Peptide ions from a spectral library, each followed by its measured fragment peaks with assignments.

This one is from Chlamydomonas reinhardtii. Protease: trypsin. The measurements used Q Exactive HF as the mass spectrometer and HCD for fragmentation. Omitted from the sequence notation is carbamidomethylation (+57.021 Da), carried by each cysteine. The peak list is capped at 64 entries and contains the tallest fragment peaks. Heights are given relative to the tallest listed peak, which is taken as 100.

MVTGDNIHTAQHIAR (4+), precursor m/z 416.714
101.071 6 imm Q
104.053 67 imm M
110.072 77 imm H
120.081 12
128.107 10
129.102 13
131.082 15 int TG-CO
136.076 8
143.118 15
145.097 5 int TA-CO
147.101 12
147.113 7
155.082 5 int TA-H2O
155.118 5
158.100 60
159.077 16 int TG
171.113 6
173.092 5 int TA
173.129 20 int VT-CO
175.119 33 y1
197.129 7
199.180 5
200.139 7
201.123 12 int VT
203.121 100 a2
207.112 7
217.137 14
230.077 9 int DN
231.116 11 b2
239.113 8 int HT
246.156 25 y2
248.654 11 y4 2+
251.150 6 int IH
253.111 9
274.101 6 int TGD
287.099 11 int GDN
318.160 18
333.176 5
346.976 7
349.182 5
359.241 16 y3
388.147 6 int TGDN
398.726 6 y7 2+
430.230 18
439.227 5
458.249 25 y8-H2O 2+
464.211 6
467.254 23 y8 2+
496.299 16 y4
535.245 5
538.256 9
580.816 5 y10 2+
601.344 8
602.292 11
624.358 10 y5
635.316 15
638.323 5
666.844 11 y12 2+
695.395 21 y6
717.366 5 y13 2+
722.342 5
796.442 31 y7
806.424 6
933.502 19 y8
Reliability: 0.99

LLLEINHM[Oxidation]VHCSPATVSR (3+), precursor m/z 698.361
101.071 9
110.071 23 imm H
120.081 15
127.039 9
129.102 16
131.070 26
143.118 11
145.049 14
147.102 34
147.112 10
149.045 11
149.081 53
167.055 35
175.119 18 y1
183.065 10
199.180 100 a2
201.076 8
201.124 12
203.128 10
214.118 13
215.139 15
221.084 12
221.138 18
223.119 8
225.043 44
227.175 66 b2
228.134 10
239.094 77
243.135 14
255.123 9
263.120 8
295.104 34
299.062 35
299.204 8
313.114 14
315.683 8 y6 2+
325.370 8
369.122 22
469.305 10 b4
622.971 9 y16 3+
630.354 24 y6
667.317 9
667.829 9
690.352 10
717.388 15 y7
724.844 9
746.401 23
756.349 9 y13 2+
756.849 14 y13 2+ isotope
772.408 8
780.888 9 b13 2+
781.391 13 b13 2+ isotope
836.390 12
845.453 14
845.903 13
871.496 15
877.408 28 y8
901.940 20
902.447 26
925.430 9 y16-NH3 2+
933.947 10 y16 2+
934.449 18 y16 2+ isotope
1014.466 21 y9
1113.536 13 y10
Reliability: 0.99

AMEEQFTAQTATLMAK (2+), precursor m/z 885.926
101.071 32 imm Q
102.055 12 imm E
104.053 13 imm M
110.072 15
120.081 25 imm F
127.087 60
129.066 14
129.102 35 y1-H2O
130.086 14 y1-NH3
131.071 12
133.043 18
136.075 14
147.101 68
147.113 34 y1
159.092 15
175.090 91 a2
175.119 13
179.048 51
197.129 15
203.085 100 b2
212.103 11
215.139 58
218.150 37 y2
225.122 14
226.118 23
236.070 36
240.097 18
241.081 29
242.113 14
243.134 34
258.109 19
259.092 32
261.090 23
268.165 20
272.172 20
297.157 30
316.129 12
332.126 41 b3
349.190 44 y3
359.170 13
369.142 32
373.218 12
387.158 35
461.170 17 b4
462.274 26 y4
478.265 15
563.321 30 y5
589.229 11 b5
653.370 56
735.409 31 y7
846.421 19
863.454 19
891.462 16
892.482 12
934.506 39 y9
962.487 13
1035.549 60 y10
1037.547 11
1161.599 18
1182.619 56 y11
1184.607 11
1268.630 36
1269.617 15
1310.658 12
Reliability: 0.99

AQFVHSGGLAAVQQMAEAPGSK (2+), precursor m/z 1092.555
110.072 28 imm H
126.055 4
129.102 5 y1-H2O
138.055 9
145.049 6
147.101 11
163.060 9
168.065 5
200.103 36 b2
204.087 11
216.134 5 y2-H2O
225.097 6 int HS
234.144 9 y2
237.134 4 int VH
239.113 11
242.113 6 int PGS
291.166 6 y3
347.171 30 b3
370.207 10 y4-H2O
388.219 100 y4
418.244 5 a4
446.238 6 b4
459.256 27 y5
526.225 6
555.304 8 a5
583.300 13 b5
588.302 8 y6
622.329 5
659.337 7 y7
670.333 10 b6
784.369 5 b8
790.373 6 y8
808.402 5
869.924 4 y18 2+
870.433 12
897.454 8 b9
968.494 10 b10
973.959 4
1024.475 4
1039.530 9 b11
1046.486 6 y10
1075.496 4
1084.023 18 precursor-NH3 2+
1138.604 7 b12
1139.607 9 b12 isotope
1156.598 6
1216.573 5
1217.587 5
1266.641 4 b13
1288.618 6
1352.638 4
1395.704 4
1515.771 7
1516.744 5
1597.759 4
1601.812 6 y17
1602.786 12
1603.757 6
1726.865 8
1727.828 4
1738.819 5
1739.849 8
1797.862 10
1798.838 5
Reliability: 0.99